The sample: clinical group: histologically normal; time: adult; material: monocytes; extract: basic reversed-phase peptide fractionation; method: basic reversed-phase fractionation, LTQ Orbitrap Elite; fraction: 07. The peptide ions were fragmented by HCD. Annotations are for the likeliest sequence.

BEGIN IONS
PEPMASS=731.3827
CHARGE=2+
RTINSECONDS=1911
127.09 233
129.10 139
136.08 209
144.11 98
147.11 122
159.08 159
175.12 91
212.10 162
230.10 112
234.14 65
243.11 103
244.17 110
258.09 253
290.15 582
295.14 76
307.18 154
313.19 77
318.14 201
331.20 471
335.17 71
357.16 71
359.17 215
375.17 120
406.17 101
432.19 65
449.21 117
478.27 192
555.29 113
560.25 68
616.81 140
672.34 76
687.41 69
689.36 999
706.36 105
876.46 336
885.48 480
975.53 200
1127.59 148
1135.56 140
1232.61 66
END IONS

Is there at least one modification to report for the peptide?
Yes. To be listed: carbamylation on the N-terminus.

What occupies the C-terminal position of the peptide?
Lysine, written K.

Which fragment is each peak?
y1 147.11
y2 234.14
y3 331.20
y4 478.27
y6 689.36
y8 885.48
y11 1127.59
b2 335.17
b4 449.21
y1-H2O 129.10
y3-H2O 313.19
y6-NH3 672.34
y11-H2O²⁺ 555.29
b2-NH3 318.14
b3-NH3 375.17
b4-NH3 432.19
b5-NH3 560.25
a1 144.11
a2 307.18
internal PN 212.10
internal GGQ 243.11
internal PNF 359.17
internal YGGQ 406.17
Y immonium 136.08

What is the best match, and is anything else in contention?
1) (carb)-KYGGQPVPNFPSK, highly likely

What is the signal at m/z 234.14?
m/z: 234.14 | Ion: y2 | Description: the last 2 residues (SK), charge 1+